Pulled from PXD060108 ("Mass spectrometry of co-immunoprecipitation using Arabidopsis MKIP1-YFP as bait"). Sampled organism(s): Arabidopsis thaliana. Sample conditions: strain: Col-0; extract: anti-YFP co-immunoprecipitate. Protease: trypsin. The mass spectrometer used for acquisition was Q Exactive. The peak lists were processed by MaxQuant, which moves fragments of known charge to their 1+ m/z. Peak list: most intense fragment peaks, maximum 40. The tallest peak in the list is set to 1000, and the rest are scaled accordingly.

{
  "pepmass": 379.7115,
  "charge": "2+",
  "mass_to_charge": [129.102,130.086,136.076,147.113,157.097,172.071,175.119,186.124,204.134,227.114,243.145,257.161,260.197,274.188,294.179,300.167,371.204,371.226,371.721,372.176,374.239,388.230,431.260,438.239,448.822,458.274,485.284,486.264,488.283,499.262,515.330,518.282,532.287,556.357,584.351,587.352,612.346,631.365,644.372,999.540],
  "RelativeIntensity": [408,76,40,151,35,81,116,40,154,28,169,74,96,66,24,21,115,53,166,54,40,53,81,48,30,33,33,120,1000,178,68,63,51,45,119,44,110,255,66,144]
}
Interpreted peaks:
129.102	y(1)-H2O
130.086	y(1)-NH3
147.113	y(1)
157.097	int GV
172.071	b(3)
186.124	y(2)-H2O
204.134	y(2)
294.179	y(7) 2+
374.239	y(4)
431.260	y(5)
488.283	y(6)
587.352	y(7)
644.372	y(8)
Suggested sequence: GGGVGGGIGK (prob. 99%)
Error: +0.3 ppm; Protein match: Transmembrane protein (KRATOS, Q9LW52); Precursor neutral mass: 757.408 Da; Residues the ladder does not order: G7-I8